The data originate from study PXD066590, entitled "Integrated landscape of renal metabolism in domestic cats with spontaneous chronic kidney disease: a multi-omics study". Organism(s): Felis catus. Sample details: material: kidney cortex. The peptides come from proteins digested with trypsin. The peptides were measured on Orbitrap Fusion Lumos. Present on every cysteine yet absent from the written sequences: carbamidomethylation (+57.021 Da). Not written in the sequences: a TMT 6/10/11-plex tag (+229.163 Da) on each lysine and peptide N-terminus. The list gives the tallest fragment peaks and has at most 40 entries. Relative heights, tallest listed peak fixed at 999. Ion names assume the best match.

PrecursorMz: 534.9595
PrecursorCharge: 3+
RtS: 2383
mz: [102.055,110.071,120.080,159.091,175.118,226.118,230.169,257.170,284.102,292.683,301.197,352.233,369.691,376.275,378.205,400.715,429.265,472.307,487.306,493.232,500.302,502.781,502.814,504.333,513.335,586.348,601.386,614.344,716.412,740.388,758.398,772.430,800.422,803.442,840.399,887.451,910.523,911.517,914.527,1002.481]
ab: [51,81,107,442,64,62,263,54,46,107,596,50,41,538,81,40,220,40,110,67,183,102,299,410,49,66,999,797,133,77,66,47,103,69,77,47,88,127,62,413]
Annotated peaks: y1 at 376.275, y2 at 504.333, y3 at 601.386, y3²⁺ at 301.197, y4 at 716.412, b5 at 887.451, b6 at 1002.481, y2-NH3 at 487.306, y3-NH3²⁺ at 292.683, b6-NH3²⁺ at 493.232, int(PQ) at 226.118, imm(E) at 102.055, imm(W) at 159.091, tag ion at 230.169
Peptide call: RGEEWDPQK (95%)
Theoretical neutral mass: 1601.8567 Da; Precursor mass error: -0.0 ppm; Explained intensity: 58%; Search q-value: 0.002; Precursor neutral mass: 1601.857 Da; Order not fixed by the main ion series: R1-W5